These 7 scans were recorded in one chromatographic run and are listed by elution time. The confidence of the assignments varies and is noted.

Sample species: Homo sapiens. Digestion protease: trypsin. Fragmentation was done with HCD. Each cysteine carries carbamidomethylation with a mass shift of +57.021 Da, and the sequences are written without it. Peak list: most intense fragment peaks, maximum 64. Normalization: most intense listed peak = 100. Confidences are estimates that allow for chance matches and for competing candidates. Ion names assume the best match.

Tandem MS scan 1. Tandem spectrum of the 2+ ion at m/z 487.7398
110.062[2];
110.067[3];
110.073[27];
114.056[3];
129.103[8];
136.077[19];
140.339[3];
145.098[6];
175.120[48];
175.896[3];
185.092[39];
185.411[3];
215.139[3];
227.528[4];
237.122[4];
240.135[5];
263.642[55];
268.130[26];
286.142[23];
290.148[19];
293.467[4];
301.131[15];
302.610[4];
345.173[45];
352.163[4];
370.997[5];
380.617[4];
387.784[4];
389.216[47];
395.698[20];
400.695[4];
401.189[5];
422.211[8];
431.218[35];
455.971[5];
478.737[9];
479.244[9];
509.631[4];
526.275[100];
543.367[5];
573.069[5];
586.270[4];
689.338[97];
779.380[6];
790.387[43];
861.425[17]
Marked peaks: y1 = 175.120, y2 = 290.148, y3 = 389.216, y4 = 526.275, y4 2+ = 263.642, y5 = 689.338, y5 2+ = 345.173, y6 = 790.387, y6 2+ = 395.698, y7 = 861.425, y7 2+ = 431.218, b1 = 114.056, b2 = 185.092, b3 = 286.142, b5 = 586.270, y7-H2O 2+ = 422.211, b3-H2O = 268.130, parent-H2O 2+ = 478.737, int(YH) = 301.131, int(HVD) = 352.163, imm H = 110.073, imm Y = 136.077
Putative IDs:
  (ac)-AATYHVDR, probability 0.99
Modifications: acetylation on the N-terminus
Theoretical neutral mass: 973.4617 Da

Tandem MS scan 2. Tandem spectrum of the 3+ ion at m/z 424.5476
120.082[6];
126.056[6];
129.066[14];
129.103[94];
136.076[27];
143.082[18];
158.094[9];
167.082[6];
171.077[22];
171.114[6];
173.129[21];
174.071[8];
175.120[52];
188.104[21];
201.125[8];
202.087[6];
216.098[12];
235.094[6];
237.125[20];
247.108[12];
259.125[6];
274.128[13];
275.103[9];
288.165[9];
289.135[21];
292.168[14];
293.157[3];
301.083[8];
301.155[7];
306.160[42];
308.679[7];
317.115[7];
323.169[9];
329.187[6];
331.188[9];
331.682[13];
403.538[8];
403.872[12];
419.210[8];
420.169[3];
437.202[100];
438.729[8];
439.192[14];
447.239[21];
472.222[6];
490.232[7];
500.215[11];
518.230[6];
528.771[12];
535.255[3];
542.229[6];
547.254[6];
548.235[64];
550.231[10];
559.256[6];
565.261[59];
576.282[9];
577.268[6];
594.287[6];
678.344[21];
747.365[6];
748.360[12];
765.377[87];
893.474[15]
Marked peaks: y1 = 175.120, y2 = 306.160, y3 = 437.202, y4 = 565.261, y5 = 678.344, y6 = 765.377, y7 = 893.474, y7 2+ = 447.239, y8 2+ = 528.771, b2 = 216.098, b5 = 594.287, y1-NH3 = 158.094, y2-NH3 = 289.135, y4-H2O = 547.254, y4-NH3 = 548.235, y6-H2O = 747.365, y7-NH3 2+ = 438.729, b4-NH3 = 490.232, b5-H2O = 576.282, b5-NH3 = 577.268, a2 = 188.104, int(SI-CO) = 173.129, int(SI) = 201.125, int(YK) = 292.168, imm Y = 136.076
Putative IDs:
  NTYKSIQMMR, probability 0.99
Modifications: none
Theoretical neutral mass: 1270.6162 Da
Protein: Serpin B3 (SERPINB3, P29508)

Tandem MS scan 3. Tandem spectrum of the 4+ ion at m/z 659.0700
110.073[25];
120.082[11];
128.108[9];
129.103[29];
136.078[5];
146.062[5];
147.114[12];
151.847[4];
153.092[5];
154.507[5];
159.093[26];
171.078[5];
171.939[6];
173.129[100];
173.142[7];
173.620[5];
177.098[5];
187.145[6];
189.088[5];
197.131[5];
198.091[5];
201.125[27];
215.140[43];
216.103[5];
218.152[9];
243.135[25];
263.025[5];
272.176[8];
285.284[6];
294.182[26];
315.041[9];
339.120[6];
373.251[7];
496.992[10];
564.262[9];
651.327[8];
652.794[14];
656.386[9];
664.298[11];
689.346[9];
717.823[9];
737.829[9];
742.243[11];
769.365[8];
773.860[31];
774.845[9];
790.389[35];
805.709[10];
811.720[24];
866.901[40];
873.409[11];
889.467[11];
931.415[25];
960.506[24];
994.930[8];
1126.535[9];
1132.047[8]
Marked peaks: y1 = 147.114, y2 = 218.152, y6 = 689.346, y8 = 889.467, y9 = 960.506, y14 2+ = 790.389, y20 3+ = 811.720, b2 = 201.125, y1-H2O = 129.103, b7-H2O = 873.409, a2 = 173.129, imm H = 110.073, imm F = 120.082, imm Y = 136.078
Putative IDs:
  SIQM(ox)MRQYTSFHFASLEDVQAK, probability 0.45
  SIQMM(ox)RQYTSFHFASLEDVQAK, probability 0.40
Positional isomers that this scan does not fully resolve.
Protein: Serpin B3 (SERPINB3, P29508)

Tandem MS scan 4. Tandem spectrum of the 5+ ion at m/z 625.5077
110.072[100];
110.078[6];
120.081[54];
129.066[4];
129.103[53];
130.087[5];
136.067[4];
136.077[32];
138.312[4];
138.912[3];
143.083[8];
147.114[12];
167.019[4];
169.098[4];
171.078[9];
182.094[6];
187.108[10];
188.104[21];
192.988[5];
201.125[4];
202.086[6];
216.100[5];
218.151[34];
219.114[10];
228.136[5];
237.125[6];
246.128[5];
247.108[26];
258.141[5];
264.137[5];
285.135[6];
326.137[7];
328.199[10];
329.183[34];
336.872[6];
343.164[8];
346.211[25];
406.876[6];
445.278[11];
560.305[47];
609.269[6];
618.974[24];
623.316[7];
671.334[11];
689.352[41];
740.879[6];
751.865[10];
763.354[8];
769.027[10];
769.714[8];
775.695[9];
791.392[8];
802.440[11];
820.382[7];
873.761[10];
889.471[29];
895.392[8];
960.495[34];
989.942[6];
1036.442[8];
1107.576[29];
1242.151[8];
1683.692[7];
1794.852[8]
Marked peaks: y1 = 147.114, y2 = 218.151, y3 = 346.211, y4 = 445.278, y5 = 560.305, y6 = 689.352, y7 = 802.440, y8 = 889.471, y9 = 960.495, y10 = 1107.576, b2 = 216.100, y1-H2O = 129.103, y1-NH3 = 130.087, y2-NH3 = 201.125, y3-H2O = 328.199, y3-NH3 = 329.183, y6-H2O = 671.334, a2 = 188.104, int(FA) = 219.114, int(VQ) = 228.136, int(FH) = 285.135, int(DVQ) = 343.164, imm H = 110.072, imm F = 120.081, imm Y = 136.077
Putative IDs:
  NTYKSIQMMRQYTSFHFASLEDVQAK, probability 0.90
Modifications: none
Theoretical neutral mass: 3122.4954 Da
Protein: Serpin B3 (SERPINB3, P29508)

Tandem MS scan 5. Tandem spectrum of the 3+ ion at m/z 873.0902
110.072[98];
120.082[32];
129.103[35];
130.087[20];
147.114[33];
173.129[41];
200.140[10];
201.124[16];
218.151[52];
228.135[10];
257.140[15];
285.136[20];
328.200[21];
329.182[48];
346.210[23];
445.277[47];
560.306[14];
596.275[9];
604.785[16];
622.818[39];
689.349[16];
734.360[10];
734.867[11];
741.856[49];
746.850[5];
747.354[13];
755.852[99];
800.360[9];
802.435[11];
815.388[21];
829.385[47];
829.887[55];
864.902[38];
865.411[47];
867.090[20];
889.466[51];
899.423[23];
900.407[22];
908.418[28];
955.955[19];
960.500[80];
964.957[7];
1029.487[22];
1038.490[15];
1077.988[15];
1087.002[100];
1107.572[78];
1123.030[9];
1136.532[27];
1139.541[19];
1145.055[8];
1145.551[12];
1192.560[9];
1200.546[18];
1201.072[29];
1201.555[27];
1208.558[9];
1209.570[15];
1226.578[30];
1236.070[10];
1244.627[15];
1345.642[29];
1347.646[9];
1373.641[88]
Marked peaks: y1 = 147.114, y2 = 218.151, y3 = 346.210, y4 = 445.277, y5 = 560.306, y6 = 689.349, y7 = 802.435, y8 = 889.466, y9 = 960.500, y10 = 1107.572, y11 = 1244.627, y11 2+ = 622.818, y19 2+ = 1145.055, b2 = 201.124, b3 = 329.182, b8 = 1038.490, b9 = 1139.541, b10 = 1226.578, b11 = 1373.641, b12 2+ = 755.852, b13 2+ = 829.385, b14 2+ = 864.902, b15 2+ = 908.418, b16 2+ = 964.957, b17 2+ = 1029.487, b18 2+ = 1087.002, b19 2+ = 1136.532, b21 2+ = 1236.070, y1-H2O = 129.103, y1-NH3 = 130.087, y2-H2O = 200.140, y3-H2O = 328.200, b10-H2O = 1208.558, b10-H2O 2+ = 604.785, b12-H2O 2+ = 746.850, b15-H2O 2+ = 899.423, b16-H2O 2+ = 955.955, b18-H2O 2+ = 1077.988, a2 = 173.129, a11 = 1345.642, parent-H2O 3+ = 867.090, int(VQ) = 228.135, int(FH-CO) = 257.140, int(FH) = 285.136, imm H = 110.072, imm F = 120.082, b13 2+ 13C = 829.887, b14 2+ 13C = 865.411, y19 2+ 13C = 1145.551
Putative IDs:
  SIQMMRQYTSFHFASLEDVQAK, probability 0.99
Modifications: none
Theoretical neutral mass: 2616.2465 Da
Protein: Serpin B3 (SERPINB3, P29508)

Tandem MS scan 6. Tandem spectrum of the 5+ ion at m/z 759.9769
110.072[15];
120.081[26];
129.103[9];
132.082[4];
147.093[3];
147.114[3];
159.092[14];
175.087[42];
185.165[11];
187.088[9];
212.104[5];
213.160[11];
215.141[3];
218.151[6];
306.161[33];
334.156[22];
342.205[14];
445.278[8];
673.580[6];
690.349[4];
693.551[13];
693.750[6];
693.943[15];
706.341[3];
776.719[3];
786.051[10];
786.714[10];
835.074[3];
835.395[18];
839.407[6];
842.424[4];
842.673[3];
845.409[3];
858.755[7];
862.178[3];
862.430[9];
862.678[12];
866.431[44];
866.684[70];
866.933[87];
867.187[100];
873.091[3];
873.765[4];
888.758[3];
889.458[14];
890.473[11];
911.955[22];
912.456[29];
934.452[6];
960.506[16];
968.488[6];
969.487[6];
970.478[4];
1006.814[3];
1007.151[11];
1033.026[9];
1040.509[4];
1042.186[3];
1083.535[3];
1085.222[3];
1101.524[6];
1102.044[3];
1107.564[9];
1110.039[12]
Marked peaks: y1 = 147.114, y2 = 218.151, y4 = 445.278, y8 = 889.458, y9 = 960.506, y10 = 1107.564, y22 3+ = 873.091, b2 = 334.156, b11 2+ = 690.349, y1-H2O = 129.103, a2 = 306.161, imm H = 110.072, imm F = 120.081, imm W = 159.092
Putative IDs:
  FWPNKNTYKSIQMMRQYTSFHFASLEDVQAK, probability 0.90
Modifications: none
Theoretical neutral mass: 3794.8338 Da
Protein: Serpin B3 (SERPINB3, P29508)

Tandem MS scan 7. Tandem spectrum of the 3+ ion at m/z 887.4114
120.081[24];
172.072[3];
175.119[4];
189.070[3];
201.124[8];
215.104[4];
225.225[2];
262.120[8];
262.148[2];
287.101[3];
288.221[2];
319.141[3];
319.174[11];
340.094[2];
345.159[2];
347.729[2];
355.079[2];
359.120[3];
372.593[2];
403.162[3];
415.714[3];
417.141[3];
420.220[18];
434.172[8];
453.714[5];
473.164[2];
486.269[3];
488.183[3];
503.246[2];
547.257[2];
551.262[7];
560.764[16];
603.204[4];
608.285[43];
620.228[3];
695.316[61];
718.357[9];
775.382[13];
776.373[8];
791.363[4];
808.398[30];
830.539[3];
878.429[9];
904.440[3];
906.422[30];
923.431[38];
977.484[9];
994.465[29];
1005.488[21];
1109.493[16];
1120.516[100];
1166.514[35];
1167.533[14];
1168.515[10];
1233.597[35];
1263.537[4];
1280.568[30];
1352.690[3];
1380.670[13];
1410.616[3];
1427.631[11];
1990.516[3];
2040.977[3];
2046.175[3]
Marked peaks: y1 = 175.119, y2 = 262.148, y3 = 319.174, y4 = 420.220, y5 = 551.262, y6 = 608.285, y7 = 695.316, y8 = 808.398, y9 = 923.431, y10 = 994.465, y11 = 1109.493, y12 = 1166.514, y13 = 1280.568, y14 = 1427.631, b4 = 486.269, b6 = 718.357, b7 = 775.382, b8 = 906.422, b8 2+ = 453.714, b9 = 1005.488, b9 2+ = 503.246, b10 = 1120.516, b10 2+ = 560.764, b11 = 1233.597, b12 = 1380.670, b14 2+ = 776.373, y13-NH3 = 1263.537, a8 = 878.429, int(NG) = 172.072, int(MG) = 189.070, int(LS) = 201.124, int(VD) = 215.104, int(FN) = 262.120, int(NGD) = 287.101, int(FNG) = 319.141, int(GDAD) = 359.120, int(FNGD) = 434.172, imm F = 120.081
Putative IDs:
  DTLRTMGMVDIFNGDADLSGMTGSR, probability 0.99
Modifications: none
Theoretical neutral mass: 2659.2040 Da
Protein: Serpin B3 (SERPINB3, P29508)